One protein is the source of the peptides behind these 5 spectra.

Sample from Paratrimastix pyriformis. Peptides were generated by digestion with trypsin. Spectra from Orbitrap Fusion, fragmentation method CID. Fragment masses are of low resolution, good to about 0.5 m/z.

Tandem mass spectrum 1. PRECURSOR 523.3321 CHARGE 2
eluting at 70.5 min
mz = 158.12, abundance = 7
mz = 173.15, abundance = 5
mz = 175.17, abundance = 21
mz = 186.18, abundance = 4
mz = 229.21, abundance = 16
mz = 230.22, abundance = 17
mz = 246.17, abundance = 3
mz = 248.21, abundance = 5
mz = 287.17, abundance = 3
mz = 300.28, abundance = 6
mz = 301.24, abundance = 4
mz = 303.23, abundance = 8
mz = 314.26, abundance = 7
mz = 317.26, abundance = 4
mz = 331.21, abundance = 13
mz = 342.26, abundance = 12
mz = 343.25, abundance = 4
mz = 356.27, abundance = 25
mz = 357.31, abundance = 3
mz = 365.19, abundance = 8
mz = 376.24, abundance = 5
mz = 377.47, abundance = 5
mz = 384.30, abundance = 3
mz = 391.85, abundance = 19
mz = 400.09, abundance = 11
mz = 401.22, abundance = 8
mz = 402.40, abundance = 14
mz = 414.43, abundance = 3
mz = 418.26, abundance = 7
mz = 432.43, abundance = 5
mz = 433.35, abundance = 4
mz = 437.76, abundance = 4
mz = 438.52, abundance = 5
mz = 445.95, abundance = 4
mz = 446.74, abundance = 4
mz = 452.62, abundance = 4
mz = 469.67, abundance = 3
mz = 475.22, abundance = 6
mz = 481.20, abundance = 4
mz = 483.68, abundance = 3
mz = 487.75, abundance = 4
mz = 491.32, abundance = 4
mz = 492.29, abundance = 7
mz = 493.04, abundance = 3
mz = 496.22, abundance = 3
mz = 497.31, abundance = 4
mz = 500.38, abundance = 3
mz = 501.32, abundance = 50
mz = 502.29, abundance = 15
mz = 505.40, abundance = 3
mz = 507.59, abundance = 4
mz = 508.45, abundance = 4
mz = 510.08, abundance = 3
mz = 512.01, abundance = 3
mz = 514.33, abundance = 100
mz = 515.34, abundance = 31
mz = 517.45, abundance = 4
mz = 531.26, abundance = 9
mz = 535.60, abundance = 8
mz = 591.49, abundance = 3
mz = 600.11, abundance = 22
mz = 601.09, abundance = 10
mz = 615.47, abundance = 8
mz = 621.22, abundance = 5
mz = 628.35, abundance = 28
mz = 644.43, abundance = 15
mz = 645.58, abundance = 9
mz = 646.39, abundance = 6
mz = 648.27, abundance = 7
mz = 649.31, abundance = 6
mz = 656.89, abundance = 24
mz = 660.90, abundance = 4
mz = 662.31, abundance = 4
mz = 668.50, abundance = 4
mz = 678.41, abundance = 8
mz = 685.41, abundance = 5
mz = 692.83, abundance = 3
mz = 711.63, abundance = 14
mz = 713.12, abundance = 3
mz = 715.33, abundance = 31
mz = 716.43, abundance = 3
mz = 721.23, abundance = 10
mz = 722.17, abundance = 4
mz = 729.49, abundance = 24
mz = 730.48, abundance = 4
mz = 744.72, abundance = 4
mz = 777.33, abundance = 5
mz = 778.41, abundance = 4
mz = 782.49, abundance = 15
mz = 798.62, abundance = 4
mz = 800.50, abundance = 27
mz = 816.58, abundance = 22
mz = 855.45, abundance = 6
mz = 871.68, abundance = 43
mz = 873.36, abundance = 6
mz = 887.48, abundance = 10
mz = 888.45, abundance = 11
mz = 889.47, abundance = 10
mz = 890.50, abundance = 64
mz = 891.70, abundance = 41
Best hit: [+229.1629]-TALLTAAR
Confidence: 0.99
Annotation:
* 158.12 = y1-NH3
* 175.17 = y1
* 229.21 = y2-NH3
* 246.17 = y2
* 303.23 = a1
* 317.26 = y3
* 331.21 = b1
* 384.30 = b2-H2O
* 402.40 = b2
* 418.26 = y4
* 497.31 = b3-H2O
* 514.33 = precursor-H2O++
* 531.26 = y5
* 628.35 = b4
* 644.43 = y6
* 715.33 = y7
* 716.43 = y7 13C
* 729.49 = b5
* 730.48 = b5 13C
* 782.49 = b6-H2O
* 800.50 = b6
* 871.68 = b7

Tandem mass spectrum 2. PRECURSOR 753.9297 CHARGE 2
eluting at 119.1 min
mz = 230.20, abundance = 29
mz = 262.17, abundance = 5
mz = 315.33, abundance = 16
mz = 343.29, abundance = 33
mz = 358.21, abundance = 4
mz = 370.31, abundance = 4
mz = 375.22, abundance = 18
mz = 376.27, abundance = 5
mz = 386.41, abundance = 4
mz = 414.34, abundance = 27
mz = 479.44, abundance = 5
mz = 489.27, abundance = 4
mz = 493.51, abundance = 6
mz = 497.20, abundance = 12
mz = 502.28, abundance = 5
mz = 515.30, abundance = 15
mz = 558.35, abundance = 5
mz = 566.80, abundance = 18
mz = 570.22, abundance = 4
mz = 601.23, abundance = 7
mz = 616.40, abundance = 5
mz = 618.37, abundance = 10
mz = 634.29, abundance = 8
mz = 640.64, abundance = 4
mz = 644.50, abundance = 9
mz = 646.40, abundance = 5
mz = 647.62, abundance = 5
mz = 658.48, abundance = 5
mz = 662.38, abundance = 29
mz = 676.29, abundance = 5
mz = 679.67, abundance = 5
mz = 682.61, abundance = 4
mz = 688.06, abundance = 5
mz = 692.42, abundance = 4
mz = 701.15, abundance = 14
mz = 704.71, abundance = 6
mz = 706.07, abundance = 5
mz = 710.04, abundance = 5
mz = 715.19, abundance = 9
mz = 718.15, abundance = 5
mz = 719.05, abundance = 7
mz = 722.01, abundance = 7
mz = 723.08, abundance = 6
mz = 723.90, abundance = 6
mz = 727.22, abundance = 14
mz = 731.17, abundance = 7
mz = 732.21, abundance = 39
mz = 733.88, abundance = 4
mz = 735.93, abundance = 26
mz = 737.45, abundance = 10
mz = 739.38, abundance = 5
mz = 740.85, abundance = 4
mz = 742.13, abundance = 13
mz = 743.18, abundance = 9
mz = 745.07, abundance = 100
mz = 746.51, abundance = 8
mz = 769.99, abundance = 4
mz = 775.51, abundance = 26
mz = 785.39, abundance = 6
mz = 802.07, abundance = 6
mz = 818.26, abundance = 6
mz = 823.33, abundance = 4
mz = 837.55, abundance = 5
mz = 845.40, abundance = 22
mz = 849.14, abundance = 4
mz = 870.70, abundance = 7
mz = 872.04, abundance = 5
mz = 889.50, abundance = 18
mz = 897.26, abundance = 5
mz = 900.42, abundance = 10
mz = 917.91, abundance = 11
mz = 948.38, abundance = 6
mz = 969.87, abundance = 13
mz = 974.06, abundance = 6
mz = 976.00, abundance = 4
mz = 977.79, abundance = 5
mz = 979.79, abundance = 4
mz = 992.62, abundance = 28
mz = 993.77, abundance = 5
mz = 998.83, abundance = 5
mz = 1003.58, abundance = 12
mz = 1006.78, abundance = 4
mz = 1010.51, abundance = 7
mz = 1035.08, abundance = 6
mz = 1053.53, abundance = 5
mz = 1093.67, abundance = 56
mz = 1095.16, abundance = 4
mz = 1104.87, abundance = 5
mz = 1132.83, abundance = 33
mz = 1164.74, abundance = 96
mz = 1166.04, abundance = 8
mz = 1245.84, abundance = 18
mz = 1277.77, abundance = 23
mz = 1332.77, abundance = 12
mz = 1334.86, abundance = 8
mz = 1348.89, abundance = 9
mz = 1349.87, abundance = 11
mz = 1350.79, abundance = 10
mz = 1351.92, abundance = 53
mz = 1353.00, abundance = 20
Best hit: [+229.1629]-IATFLNNELSR
Confidence: 0.99
Annotation:
* 262.17 = y2
* 315.33 = a1
* 343.29 = b1
* 375.22 = y3
* 376.27 = y3 13C
* 386.41 = a2
* 414.34 = b2
* 497.20 = b3-H2O or y8++
* 515.30 = b3
* 601.23 = y5-NH3
* 618.37 = y5
* 644.50 = b4-H2O
* 662.38 = b4
* 732.21 = y6
* 745.07 = precursor-H2O++
* 775.51 = b5
* 845.40 = y7
* 889.50 = b6
* 992.62 = y8
* 993.77 = y8 13C
* 1003.58 = b7
* 1093.67 = y9
* 1132.83 = b8
* 1164.74 = y10
* 1245.84 = b9
* 1332.77 = b10

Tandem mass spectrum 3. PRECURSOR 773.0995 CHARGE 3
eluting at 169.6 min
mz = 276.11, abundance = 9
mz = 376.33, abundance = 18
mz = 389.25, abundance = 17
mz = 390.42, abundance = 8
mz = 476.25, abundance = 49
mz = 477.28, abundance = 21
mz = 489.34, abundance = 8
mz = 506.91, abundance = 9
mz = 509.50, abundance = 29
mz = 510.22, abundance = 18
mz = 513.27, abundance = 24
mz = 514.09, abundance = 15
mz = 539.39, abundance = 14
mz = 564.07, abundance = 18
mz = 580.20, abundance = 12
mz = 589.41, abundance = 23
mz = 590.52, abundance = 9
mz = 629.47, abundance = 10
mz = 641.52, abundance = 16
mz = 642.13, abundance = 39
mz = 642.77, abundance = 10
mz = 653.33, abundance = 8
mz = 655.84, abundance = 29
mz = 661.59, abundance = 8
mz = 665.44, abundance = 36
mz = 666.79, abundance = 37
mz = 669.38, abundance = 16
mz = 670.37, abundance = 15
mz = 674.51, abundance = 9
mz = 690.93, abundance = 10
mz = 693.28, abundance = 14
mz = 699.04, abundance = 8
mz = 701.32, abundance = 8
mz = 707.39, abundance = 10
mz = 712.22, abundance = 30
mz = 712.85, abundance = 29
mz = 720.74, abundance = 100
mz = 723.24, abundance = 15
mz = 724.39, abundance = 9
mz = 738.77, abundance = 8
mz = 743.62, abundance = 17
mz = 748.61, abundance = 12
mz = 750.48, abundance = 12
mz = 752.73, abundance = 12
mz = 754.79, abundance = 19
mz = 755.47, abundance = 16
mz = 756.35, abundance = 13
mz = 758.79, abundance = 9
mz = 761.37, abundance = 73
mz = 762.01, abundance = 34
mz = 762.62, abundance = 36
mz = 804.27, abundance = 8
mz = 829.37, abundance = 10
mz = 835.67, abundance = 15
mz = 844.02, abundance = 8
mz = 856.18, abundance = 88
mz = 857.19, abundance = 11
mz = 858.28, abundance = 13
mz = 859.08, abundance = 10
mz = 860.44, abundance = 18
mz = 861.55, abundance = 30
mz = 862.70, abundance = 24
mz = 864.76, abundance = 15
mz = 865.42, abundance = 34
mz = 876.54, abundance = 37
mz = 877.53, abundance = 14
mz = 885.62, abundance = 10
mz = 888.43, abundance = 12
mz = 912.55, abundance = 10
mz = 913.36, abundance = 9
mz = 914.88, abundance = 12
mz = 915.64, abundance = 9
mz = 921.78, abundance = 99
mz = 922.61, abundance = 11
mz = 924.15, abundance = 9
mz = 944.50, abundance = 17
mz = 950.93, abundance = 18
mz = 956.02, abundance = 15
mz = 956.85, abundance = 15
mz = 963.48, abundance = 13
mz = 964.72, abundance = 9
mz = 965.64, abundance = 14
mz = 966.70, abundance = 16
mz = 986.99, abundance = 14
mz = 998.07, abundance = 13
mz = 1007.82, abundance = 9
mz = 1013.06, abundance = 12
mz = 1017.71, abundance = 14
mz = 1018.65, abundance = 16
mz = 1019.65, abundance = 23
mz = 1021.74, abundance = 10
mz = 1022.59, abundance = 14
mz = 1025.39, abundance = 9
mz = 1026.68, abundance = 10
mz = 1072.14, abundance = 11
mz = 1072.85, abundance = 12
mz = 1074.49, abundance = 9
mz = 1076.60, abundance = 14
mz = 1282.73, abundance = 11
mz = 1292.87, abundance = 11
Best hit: [+229.1629]-AVVAVENLTDSIDTALSLTR
Confidence: 0.99
Annotation:
* 276.11 = y2
* 389.25 = y3
* 476.25 = y4
* 477.28 = y4 13C
* 589.41 = y5
* 590.52 = y5 13C
* 669.38 = b5
* 761.37 = y7
* 829.37 = b14++
* 856.18 = b15-H2O++
* 865.42 = b15++
* 876.54 = y8
* 877.53 = y8 13C
* 912.55 = b7
* 921.78 = b16++
* 1021.74 = b18++
* 1072.14 = b19++
* 1076.60 = y10

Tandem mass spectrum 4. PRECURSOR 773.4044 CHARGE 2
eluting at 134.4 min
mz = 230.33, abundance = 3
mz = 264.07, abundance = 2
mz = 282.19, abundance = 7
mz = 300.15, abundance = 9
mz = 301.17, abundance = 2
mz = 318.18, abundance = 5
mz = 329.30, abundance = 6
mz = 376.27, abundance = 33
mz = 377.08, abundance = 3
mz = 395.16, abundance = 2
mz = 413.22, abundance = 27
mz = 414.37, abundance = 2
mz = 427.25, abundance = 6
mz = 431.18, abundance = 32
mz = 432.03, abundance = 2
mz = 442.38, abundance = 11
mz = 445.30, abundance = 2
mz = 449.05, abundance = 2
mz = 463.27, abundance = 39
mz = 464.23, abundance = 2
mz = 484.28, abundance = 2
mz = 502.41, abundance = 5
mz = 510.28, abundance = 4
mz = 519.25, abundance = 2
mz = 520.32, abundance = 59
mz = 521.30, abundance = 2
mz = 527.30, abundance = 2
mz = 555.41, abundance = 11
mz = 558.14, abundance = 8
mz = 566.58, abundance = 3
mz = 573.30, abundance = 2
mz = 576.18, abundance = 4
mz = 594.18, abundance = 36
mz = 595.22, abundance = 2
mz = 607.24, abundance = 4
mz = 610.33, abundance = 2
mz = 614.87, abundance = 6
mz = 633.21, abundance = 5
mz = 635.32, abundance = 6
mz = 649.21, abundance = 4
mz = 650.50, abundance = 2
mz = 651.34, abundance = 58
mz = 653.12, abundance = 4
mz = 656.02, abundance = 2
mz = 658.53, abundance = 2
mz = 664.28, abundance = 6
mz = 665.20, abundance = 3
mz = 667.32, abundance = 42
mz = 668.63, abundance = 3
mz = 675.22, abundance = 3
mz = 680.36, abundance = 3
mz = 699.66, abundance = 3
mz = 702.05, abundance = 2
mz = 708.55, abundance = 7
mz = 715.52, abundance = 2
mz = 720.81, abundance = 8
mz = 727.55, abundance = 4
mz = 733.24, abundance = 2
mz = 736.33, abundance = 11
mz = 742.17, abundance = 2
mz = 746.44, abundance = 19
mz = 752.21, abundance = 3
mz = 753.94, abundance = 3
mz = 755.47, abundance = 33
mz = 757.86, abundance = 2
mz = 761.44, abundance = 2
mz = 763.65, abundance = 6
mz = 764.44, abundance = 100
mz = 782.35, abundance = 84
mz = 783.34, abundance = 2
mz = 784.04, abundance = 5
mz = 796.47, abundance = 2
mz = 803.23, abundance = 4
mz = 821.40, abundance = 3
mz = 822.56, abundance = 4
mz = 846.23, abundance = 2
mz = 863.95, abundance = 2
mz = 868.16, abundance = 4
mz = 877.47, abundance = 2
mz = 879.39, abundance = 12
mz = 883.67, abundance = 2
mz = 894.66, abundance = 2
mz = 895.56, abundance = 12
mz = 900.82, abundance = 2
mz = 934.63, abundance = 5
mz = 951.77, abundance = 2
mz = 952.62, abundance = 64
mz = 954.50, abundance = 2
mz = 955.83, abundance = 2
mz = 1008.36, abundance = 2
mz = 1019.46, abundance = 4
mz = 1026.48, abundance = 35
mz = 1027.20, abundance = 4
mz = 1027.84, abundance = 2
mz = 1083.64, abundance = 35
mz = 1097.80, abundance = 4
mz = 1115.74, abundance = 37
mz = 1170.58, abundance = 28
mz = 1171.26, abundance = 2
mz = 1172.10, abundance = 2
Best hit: [+42.0106]-SSTLYGIDFGSK[+229.1629]
Confidence: 0.99
Annotation:
* 300.15 = b3-H2O
* 318.18 = b3
* 376.27 = y1
* 377.08 = y1 13C
* 413.22 = b4-H2O
* 414.37 = b4-H2O 13C
* 431.18 = b4
* 432.03 = b4 13C
* 463.27 = y2
* 464.23 = y2 13C
* 502.41 = y3-H2O
* 520.32 = y3
* 521.30 = y3 13C
* 576.18 = b5-H2O
* 594.18 = b5
* 595.22 = b5 13C
* 614.87 = y9++
* 633.21 = b6-H2O
* 651.34 = b6
* 667.32 = y4
* 736.33 = a7
* 746.44 = b7-H2O
* 782.35 = y5
* 783.34 = y5 13C
* 877.47 = y6-H2O
* 879.39 = b8
* 895.56 = y6
* 952.62 = y7
* 1026.48 = b9
* 1083.64 = b10
* 1115.74 = y8
* 1170.58 = b11

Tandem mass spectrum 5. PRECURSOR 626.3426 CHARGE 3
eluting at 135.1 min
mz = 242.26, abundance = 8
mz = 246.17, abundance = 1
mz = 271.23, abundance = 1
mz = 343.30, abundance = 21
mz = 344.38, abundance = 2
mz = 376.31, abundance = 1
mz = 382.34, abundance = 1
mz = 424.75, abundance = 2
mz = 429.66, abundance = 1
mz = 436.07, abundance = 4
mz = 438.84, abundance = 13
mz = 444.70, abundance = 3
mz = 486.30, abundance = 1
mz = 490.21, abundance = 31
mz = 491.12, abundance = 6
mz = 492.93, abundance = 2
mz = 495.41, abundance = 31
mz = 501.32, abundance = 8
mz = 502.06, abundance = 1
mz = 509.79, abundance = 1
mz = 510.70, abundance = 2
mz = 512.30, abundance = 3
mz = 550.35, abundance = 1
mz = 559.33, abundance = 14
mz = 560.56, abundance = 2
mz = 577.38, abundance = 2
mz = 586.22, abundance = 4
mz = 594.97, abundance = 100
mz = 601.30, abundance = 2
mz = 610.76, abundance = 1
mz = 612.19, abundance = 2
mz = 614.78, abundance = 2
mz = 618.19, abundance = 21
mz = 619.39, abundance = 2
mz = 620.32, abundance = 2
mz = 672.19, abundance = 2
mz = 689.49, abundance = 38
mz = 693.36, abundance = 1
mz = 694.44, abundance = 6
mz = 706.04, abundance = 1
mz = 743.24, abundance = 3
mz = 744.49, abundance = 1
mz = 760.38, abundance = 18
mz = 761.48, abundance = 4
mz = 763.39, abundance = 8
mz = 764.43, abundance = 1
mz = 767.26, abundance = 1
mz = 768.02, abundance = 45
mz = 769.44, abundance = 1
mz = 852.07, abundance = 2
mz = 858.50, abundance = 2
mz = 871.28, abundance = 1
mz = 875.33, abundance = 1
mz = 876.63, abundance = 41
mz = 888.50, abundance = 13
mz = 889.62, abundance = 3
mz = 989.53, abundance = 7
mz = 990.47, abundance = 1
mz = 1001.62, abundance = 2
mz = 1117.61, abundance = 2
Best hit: [+229.1629]-AEFEGILQAAQFPAR
Confidence: 0.99
Annotation:
* 343.30 = y3
* 438.84 = b6++
* 444.70 = y8++
* 490.21 = y4
* 491.12 = y4 13C
* 495.41 = b7++
* 501.32 = y9++
* 559.33 = b8++ or b3-H2O
* 594.97 = b9++
* 618.19 = y5
* 689.49 = y6
* 694.44 = b11++
* 760.38 = y7
* 761.48 = y7 13C
* 763.39 = b5
* 764.43 = b5 13C
* 768.02 = b12++
* 852.07 = b14++
* 858.50 = b6-H2O
* 876.63 = b6
* 888.50 = y8
* 889.62 = y8 13C
* 989.53 = b7
* 990.47 = b7 13C
* 1117.61 = b8

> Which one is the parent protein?
Heat shock 70 kDa protein 14 (PAPYR_6858, A0ABQ8UEE5).

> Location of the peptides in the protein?
SSTLYGIDFGSK (2-13), IATFLNNELSR (28-38), TALLTAAR (178-185), AVVAVENLTDSIDTALSLTR (316-335), AEFEGILQAAQFPAR (336-350).

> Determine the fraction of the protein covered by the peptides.
5% (66 of 1232 residues).